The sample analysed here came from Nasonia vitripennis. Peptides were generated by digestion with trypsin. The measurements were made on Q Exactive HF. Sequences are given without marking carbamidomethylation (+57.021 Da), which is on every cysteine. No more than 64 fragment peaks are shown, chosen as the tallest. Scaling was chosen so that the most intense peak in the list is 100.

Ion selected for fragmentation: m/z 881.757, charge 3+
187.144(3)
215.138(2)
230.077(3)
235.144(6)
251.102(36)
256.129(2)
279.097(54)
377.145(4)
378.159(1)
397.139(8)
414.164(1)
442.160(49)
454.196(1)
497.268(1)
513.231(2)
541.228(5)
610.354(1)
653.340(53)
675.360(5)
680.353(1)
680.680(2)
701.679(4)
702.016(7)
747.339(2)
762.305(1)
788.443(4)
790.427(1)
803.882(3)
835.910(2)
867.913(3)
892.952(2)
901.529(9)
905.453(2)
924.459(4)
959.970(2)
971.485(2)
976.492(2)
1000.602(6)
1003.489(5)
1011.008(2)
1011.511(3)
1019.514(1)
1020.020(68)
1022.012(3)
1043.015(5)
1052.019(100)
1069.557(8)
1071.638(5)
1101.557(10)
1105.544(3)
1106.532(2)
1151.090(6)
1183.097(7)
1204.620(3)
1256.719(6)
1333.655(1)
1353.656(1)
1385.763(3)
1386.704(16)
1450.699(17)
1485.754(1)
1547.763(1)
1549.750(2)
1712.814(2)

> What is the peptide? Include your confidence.
DYYVPSALQLFSTSM[+15.9949]RDPAFYR (firm)

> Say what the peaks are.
{"251.102": "a2", "256.129": "internal PSA", "279.097": "b2", "414.164": "a3", "442.160": "b3", "497.268": "internal PSALQ", "513.231": "a4", "541.228": "b4", "610.354": "internal PSALQL", "653.340": "y5", "747.339": "y12 2+", "803.882": "y13 2+", "835.910": "y14-CH4SO 2+", "867.913": "y14 2+", "924.459": "y7", "959.970": "y16 2+", "1003.489": "y17 2+", "1020.020": "y18-CH4SO 2+", "1043.015": "y18-H2O 2+", "1052.019": "y18 2+", "1069.557": "y19-CH4SO 2+", "1101.557": "y19 2+", "1151.090": "y20-CH4SO 2+", "1183.097": "y20 2+", "1485.754": "b13"}

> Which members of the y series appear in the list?
y5, y7, y12, y13, y14, y16, y17, y18, y19 and y20.

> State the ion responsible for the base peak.
The ion at m/z 1052.019 is y18 2+, corresponding to the last 18 residues (PSALQLFSTSMRDPAFYR), charge 2+.

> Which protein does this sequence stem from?
Uncharacterized protein (100118531, A0A7M6UVR8), residues 411 to 432 (not unique: other genes encoding it, 1).

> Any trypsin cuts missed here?
The missed-cleavage count is 1, with no cut after R16.